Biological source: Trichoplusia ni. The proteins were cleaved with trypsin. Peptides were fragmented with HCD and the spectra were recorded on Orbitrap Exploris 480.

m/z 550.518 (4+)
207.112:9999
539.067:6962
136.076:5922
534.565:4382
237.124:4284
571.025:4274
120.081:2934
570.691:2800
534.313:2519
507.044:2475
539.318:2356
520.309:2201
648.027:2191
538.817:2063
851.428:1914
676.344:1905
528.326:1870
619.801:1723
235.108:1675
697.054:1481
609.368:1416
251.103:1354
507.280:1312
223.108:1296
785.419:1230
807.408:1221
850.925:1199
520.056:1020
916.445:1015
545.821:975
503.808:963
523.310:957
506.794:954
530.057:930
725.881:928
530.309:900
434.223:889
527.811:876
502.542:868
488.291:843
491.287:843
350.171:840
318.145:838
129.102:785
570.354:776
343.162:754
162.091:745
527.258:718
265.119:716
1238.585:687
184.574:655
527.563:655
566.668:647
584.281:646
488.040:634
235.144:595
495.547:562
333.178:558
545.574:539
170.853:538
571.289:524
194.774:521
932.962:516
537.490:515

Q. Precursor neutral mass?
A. M = (m/z − 1.00728) × 4 = 2198.043 Da.

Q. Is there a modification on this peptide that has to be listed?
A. No, there is none to report.

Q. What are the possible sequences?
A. SFTYSYVLANHMLTHTGEK [0.99]

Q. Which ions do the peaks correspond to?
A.
a2 207.112
imm Y 136.076
imm F 120.081
y15(2+) iso1 851.428
y12(2+) 676.344
y11(2+) 619.801
b2 235.108
y7 785.419
y14(2+) 807.408
y15(2+) 850.925
y8 916.445
y13(2+) 725.881
y4 434.223
internal SYV 350.171
b3-H2O 318.145
y1-H2O 129.102
y9(2+) 527.258
y11 1238.585
y10(2+) 584.281
y3 333.178
y5 571.289

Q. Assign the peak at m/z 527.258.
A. m/z 527.258 is identified as y9(2+), representing the last 9 residues (HMLTHTGEK), charge 2+.

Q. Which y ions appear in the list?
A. y3, y4, y5, y7, y8, y9, y10, y11, y12, y13, y14 and y15.

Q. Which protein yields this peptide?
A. Zinc finger protein 79-like isoform X2 (LOC113494881, A0A7E5VLP2), residues 397 to 415; number of other genes with the same peptide: 1.